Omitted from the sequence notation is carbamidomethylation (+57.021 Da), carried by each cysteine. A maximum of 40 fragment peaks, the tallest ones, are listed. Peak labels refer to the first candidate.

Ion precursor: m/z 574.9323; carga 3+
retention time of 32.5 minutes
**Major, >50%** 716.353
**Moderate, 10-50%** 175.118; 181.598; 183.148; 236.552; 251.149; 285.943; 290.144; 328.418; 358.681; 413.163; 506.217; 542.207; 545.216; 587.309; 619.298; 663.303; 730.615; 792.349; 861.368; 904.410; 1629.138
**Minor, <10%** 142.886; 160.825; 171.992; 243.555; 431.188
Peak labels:
y1	175.118
b2	251.149
y2	290.144
y6^2	358.681
internal PEDA	413.163
b8-18^2	431.188
y4	506.217
internal PEDAE	542.207
y5	619.298
b6	663.303
y6	716.353
b7	792.349
b8-18	861.368
Best candidate: LHPEDAESQPLTDDR - 99%
Molecular formula: C71H111N21O29
Calculated mass: 1721.7857 Da
Precursor error: -6.1 ppm
Cleavages seen: 8 of 14
Measured neutral mass: 1721.775 Da
Order not shown by the fragments: L1-H2, P3-A6, S8-Q9, T12-D13

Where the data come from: Protein digestion was performed with trypsin. Acquired on Orbitrap Fusion Lumos with HCD.